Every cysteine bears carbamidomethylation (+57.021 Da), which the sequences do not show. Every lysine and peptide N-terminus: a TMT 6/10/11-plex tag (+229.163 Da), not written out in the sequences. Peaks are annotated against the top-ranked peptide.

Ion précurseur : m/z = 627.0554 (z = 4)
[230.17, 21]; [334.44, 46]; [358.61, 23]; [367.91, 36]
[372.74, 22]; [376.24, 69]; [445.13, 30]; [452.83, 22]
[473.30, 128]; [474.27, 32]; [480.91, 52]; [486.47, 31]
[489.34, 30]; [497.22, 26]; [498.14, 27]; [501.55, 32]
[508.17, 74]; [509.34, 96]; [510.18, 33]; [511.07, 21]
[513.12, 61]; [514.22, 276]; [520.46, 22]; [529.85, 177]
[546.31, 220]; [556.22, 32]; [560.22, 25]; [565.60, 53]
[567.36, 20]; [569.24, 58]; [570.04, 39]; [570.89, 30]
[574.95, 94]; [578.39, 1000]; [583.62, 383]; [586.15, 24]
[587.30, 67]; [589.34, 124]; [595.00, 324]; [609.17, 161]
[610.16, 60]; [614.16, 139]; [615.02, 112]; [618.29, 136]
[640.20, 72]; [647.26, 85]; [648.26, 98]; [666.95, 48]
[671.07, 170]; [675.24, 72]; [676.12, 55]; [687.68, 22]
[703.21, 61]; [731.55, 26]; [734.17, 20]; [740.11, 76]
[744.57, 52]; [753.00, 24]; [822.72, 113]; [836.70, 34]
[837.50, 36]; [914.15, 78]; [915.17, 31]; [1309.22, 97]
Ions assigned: y1 at 376.24, y2 at 473.30, y3 at 587.30, y6^2 at 452.83, y8^2 at 583.62, y11^2 at 740.11, b3 at 489.34, b4 at 618.29, b7^2 at 514.22, b9^2 at 614.16, b10^2 at 671.07, b8-H3PO4^2 at 529.85, y2 13C at 474.27
Candidate sequences:
1. GDSET(ph)DLEALFNAVM(ox)NPK [0.90]
2. GDS(ph)ETDLEALFNAVM(ox)NPK [0.05]
PTMs: phosphorylation on T5 and oxidation on M15; Elemental formula: C99[13C]8H172N23[15N]2O39PS; Monoisotopic mass: 2504.1912 Da; Explained intensity: 30%; Backbone bonds with an ion: 9 of 17; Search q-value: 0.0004; From protein: Transcriptional coactivator YAP1 (Yap1, P46938); Residues: 44-61; Neutral mass: 2504.192 Da

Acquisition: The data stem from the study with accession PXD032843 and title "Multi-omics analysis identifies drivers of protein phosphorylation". Species of origin: Mus musculus. The study asks which genetic factors drive protein phosphorylation across genetically diverse mice. Heart, kidney and liver from one male and one female mouse of each of 58 Collaborative Cross strains were profiled for proteins, phosphopeptides and transcripts. Phosphorylation QTL were mapped and mediation analysis identified kinases and other regulators. Each run is a TMT multiplex of many mice. Sample details: strain: Collaborative Cross strains (mixed in multiplex); material: liver; treatment: fasted 6 hours; extract: Fe-NTA phosphopeptide enrichment; multiplexed samples: male and female mice of 58 Collaborative Cross strains plus pooled reference. The enzyme used for digestion was trypsin. Fragmentation technique: CID. Fragment masses are of low resolution, good to about 0.5 m/z.